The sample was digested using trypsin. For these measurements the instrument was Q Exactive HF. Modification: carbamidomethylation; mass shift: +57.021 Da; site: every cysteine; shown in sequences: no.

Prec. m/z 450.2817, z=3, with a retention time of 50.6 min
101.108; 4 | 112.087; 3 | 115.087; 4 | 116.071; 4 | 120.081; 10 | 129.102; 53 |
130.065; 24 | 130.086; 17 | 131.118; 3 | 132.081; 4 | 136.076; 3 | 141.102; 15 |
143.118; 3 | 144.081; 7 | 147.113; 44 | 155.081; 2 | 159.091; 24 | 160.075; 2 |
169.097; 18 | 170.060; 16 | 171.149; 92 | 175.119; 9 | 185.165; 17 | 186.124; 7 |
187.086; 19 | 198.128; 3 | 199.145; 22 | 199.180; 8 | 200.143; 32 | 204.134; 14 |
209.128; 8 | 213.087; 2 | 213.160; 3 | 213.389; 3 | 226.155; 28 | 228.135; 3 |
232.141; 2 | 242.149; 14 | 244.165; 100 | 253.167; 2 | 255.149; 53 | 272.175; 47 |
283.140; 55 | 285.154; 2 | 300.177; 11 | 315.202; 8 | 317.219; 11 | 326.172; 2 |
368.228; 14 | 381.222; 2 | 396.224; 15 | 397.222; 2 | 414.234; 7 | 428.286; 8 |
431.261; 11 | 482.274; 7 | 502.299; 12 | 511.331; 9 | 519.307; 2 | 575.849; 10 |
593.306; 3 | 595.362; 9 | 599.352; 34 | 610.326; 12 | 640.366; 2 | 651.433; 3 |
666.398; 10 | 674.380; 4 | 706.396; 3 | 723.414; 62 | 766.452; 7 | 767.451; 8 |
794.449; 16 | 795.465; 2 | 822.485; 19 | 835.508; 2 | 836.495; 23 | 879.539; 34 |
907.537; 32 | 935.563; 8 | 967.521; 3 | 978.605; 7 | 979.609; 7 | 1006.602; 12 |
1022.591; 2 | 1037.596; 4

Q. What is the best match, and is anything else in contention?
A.
1) VVIQLRPDLAPK (near certain, 99%)

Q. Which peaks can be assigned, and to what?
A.
101.108  imm(K)
112.087  imm(R-17)
129.102  y1-18
130.086  y1-17
147.113  y1
171.149  a2
199.145  b2
226.155  y2-18
244.165  y2
315.202  y3
326.172  internal-PDL
428.286  y4
482.274  internal-LRPD
511.331  internal-IQLR
519.307  y9^2
575.849  y10^2
640.366  y6

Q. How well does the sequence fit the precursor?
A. Error in ppm: -0.4 (calculated m/z 450.2819).

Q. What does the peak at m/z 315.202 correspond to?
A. Ion: y3. m/z: 315.202. Corresponds to the last 3 residues (APK), charge 1+.

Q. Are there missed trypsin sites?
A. No site was missed.

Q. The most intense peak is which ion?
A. The ion y2 accounts for m/z 244.165: the last 2 residues (PK), charge 1+.